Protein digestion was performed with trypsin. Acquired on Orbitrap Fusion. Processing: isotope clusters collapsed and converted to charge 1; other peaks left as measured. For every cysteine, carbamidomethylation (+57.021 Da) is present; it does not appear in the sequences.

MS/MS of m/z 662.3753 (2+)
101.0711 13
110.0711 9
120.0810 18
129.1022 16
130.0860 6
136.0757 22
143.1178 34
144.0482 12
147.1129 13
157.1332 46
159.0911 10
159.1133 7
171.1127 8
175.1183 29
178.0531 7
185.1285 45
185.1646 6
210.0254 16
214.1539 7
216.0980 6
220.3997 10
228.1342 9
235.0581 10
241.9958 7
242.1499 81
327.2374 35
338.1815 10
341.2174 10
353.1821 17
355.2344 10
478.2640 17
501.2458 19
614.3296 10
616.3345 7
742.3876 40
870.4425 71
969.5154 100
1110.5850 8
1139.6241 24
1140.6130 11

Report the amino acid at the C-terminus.
The residue is arginine (R).

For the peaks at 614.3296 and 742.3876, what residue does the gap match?
The gap comes to 128.0580. The residue that fits is glutamine (Q), residue mass 128.0586.

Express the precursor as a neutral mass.
1322.736 Da, the result of (m/z minus 1.00728) times 2.

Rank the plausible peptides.
LAGIVQQIYYR, very high

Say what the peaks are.
101.0711 [immonium Q], 136.0757 [immonium Y], 143.1178 [GI-CO internal], 157.1332 [a2], 171.1127 [GI internal], 175.1183 [y1], 185.1285 [b2], 214.1539 [a3], 228.1342 [VQ internal], 242.1499 [b3], 327.2374 [a4], 338.1815 [y2], 341.2174 [IVQ internal], 355.2344 [b4], 501.2458 [y3], 614.3296 [y4], 742.3876 [y5], 870.4425 [y6], 969.5154 [y7], 1139.6241 [y9]

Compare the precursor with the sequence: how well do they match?
The m/z calculates to 662.3746, so the error is +1.0 ppm.